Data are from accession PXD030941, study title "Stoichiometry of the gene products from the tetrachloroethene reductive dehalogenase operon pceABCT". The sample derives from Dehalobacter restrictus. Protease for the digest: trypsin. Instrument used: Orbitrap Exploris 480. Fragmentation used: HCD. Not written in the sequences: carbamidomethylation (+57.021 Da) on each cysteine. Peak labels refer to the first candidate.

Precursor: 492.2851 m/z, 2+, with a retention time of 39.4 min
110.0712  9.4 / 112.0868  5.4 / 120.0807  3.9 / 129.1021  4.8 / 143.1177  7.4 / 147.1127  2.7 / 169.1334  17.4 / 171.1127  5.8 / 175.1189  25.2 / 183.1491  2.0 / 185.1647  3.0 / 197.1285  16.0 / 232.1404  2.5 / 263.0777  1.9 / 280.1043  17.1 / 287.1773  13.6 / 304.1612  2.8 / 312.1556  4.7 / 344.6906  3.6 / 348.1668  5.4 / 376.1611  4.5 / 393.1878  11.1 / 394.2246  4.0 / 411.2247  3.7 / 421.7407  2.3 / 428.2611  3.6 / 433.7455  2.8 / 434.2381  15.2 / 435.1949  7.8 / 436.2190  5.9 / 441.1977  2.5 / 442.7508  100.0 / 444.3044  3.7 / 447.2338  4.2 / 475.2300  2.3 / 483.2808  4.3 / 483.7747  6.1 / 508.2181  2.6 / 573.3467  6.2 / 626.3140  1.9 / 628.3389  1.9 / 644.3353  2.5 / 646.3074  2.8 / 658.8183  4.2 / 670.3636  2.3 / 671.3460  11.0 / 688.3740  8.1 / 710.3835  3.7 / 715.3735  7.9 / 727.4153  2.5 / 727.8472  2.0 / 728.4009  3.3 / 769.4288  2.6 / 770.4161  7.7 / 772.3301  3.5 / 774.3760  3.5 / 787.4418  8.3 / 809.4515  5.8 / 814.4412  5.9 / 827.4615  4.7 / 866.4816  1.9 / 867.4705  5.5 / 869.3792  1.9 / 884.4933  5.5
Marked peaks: 112.0868 = R-NH3 immonium | 169.1334 = a2 | 175.1189 = y1 | 197.1285 = b2 | 287.1773 = y4²⁺ | 312.1556 = int PVD | 344.6906 = y5²⁺ | 394.2246 = y6²⁺ | 411.2247 = b4 | 433.7455 = y7-H2O²⁺ | 434.2381 = y7-NH3²⁺ | 441.1977 = int PVDE | 442.7508 = y7²⁺ | 444.3044 = y3 | 483.2808 = p-H2O²⁺ | 483.7747 = p-NH3²⁺ | 573.3467 = y4 | 670.3636 = y5-H2O | 671.3460 = y5-NH3 | 688.3740 = y5 | 710.3835 = int PVDEIR | 769.4288 = y6-H2O | 770.4161 = y6-NH3 | 787.4418 = y6 | 809.4515 = b7 | 866.4816 = y7-H2O | 867.4705 = y7-NH3 | 884.4933 = y7
Best hit: VPVDEIRR, 99%
Chemical formula: C42H74N14O13 | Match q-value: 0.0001 | From protein: Tyrosine--tRNA ligase (tyrS, A0A857DPG7) | Taxon: Dehalobacter restrictus | Residues the ladder does not order: I6-R7